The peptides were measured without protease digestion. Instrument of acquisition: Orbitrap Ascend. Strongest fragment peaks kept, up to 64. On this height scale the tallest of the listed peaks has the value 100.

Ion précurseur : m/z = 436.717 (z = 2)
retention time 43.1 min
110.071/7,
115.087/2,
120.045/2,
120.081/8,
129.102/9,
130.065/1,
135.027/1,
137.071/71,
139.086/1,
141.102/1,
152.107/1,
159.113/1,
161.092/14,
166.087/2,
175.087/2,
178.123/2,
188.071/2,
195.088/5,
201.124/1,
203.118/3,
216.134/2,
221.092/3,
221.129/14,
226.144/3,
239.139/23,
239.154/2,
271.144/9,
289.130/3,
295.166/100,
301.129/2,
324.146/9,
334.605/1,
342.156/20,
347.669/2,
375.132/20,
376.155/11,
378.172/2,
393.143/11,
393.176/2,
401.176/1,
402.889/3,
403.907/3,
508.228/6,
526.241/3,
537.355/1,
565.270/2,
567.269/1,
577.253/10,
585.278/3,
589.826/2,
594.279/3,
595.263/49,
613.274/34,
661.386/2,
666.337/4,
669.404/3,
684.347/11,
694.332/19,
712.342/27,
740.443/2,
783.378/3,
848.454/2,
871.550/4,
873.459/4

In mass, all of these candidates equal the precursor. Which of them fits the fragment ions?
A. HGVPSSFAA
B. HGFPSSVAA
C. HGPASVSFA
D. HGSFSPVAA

Which one? B, HGFPSSVAA. Matched b and y ions per candidate: 5 for A, 7 for B, 2 for C and 5 for D.

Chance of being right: 99%
Marked peaks:
* 110.071 = H immonium
* 120.081 = F immonium
* 161.092 = y2
* 195.088 = b2
* 324.146 = b3-H2O
* 342.156 = b3
* 347.669 = b7-H2O++
* 508.228 = b5-H2O
* 526.241 = b5
* 585.278 = a6
* 595.263 = b6-H2O
* 613.274 = b6
* 684.347 = a7
* 694.332 = b7-H2O
* 712.342 = b7
* 783.378 = b8